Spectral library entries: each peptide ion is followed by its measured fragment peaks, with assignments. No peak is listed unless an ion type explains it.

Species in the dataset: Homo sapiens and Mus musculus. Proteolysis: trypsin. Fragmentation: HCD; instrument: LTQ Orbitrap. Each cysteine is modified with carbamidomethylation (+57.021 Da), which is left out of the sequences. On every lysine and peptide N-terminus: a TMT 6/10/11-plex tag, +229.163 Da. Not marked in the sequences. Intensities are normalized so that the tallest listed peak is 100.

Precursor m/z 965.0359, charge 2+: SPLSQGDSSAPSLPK
185.091	5	int PS
230.169	72	whole tag
289.206	17	a1
298.175	7	int PLS
317.201	35	b1
376.275	15	y1
388.145	5	int SQGD
473.328	100	y2
499.343	13	a3
527.338	20	b3
586.375	5	a4
586.412	10	y3
598.282	6	int PLSQGD
614.369	17	b4
742.428	10	b5
770.495	32	y5
841.533	5	y6
914.475	27	b7
1001.508	9	b8
1060.543	7	a9
1070.528	8	b9-H2O
1088.538	16	b9
1131.581	7	a10
1141.563	6	b10-H2O
1159.576	17	b10
1343.661	5	b12
Certainty: very high, 99%

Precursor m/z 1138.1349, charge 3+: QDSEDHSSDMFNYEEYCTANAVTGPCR
110.071	29	imm H
136.076	10	imm Y
175.119	9	y1
225.098	6	int HS
230.170	10	whole tag
358.229	8	b1
415.175	12	y3-NH3
427.157	5	int DHSS
471.211	22	b6++
472.197	9	y4-NH3
473.256	23	b2
489.223	14	y4
505.722	10	b7-H2O++
514.728	15	b7++
549.238	9	b8-H2O++
560.287	7	b3
573.244	7	y5-NH3
590.270	16	y5
606.751	33	b9-H2O++
615.756	100	b9++
661.334	7	a4
681.275	10	b10++
689.332	19	b4
760.376	7	y7
804.356	90	b5
811.832	8	b12++
812.332	9	b12++ iso1
874.418	8	y8
913.419	6	a6
941.415	13	b6
945.454	12	y9
1046.503	12	y10
1206.532	13	y11
1230.504	12	b9
1369.594	10	y12
1498.636	7	y13
Certainty: very high, 99%

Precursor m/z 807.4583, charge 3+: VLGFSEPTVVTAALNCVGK
171.113	8	int LG
173.092	6	int TA
181.097	32	int PT-H2O
183.113	7	int TV-H2O
199.108	12	int PT
201.124	4	int TV
230.171	22	whole tag
244.130	5	int TAA
275.081	5	int NC
280.166	9	int PTV-H2O
298.177	5	int PTV
329.240	11	b1
376.277	14	y1
433.299	68	y2
442.325	10	b2
499.346	11	b3
532.368	29	y3
618.420	4	a4
646.415	22	b4
692.400	20	y4
715.437	8	b5-H2O
733.448	20	b5
789.416	6	y5-NH3
834.495	10	a6
862.491	100	b6
919.527	12	y6
990.564	9	y7
1042.580	28	b8-H2O
1060.591	22	b8
1159.658	10	b9
1162.648	4	y9
Certainty: very high, 99%